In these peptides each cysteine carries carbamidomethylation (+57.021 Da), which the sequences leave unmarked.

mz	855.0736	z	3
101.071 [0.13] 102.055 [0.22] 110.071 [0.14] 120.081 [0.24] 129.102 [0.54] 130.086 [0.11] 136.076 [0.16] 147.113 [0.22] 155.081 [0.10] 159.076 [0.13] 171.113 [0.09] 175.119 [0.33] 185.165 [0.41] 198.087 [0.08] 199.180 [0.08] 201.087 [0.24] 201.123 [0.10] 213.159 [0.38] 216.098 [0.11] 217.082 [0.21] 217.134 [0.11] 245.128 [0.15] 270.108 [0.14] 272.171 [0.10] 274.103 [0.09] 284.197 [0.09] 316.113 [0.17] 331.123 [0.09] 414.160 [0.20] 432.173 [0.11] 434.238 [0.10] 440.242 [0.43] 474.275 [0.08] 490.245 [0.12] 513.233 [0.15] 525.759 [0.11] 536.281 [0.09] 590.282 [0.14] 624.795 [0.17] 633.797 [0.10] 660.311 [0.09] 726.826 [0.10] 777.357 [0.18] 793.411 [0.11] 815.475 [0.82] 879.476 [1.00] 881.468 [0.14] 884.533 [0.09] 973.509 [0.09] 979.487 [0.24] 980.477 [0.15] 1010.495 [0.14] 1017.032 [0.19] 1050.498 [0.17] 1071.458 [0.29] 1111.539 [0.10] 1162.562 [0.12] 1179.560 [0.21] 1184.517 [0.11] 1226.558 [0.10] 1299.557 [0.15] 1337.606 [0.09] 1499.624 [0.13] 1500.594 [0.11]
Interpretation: KGPPLGGGEGEAESADTMPFVM[Oxidation]LTR
Estimated probability: 0.90
Mods: oxidation on M22; Formula: C109H175N29O38S2; Mass error: -4.1 ppm; Intensity explained: 42%; From protein: Regulator of nonsense transcripts 2 (UPF2, Q9HAU5); Location: 1152-1176; Precursor neutral mass: 2562.199 Da; Residues whose order the peaks leave open: K1-E9, G10-E11, A15-D16, P19-V21, M22-T24
Identified fragments: 102.055 immonium E, 120.081 immonium F, 175.119 y1, 274.103 int. SAD, 316.113 int. EGE, 440.242 y7^2, 490.245 b11^2, 525.759 b12^2, 536.281 y4, 590.282 b13^2, 624.795 b14-H2O^2, 633.797 b14^2, 660.311 b15-H2O^2, 726.826 b16^2, 777.357 b17^2, 793.411 b9, 815.475 y7-CH4SO, 879.476 y7, 979.487 b11, 1179.560 b13

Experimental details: The sample is from Homo sapiens. Sample details: strain: primary erythroid progenitor (CFU-E) cells; material: whole cell lysate; clinical group: healthy donor; treatment: unstimulated, growth factor deprived; method: label-free LC-MS/MS, Q Exactive. Cleaved with trypsin. These are HCD spectra.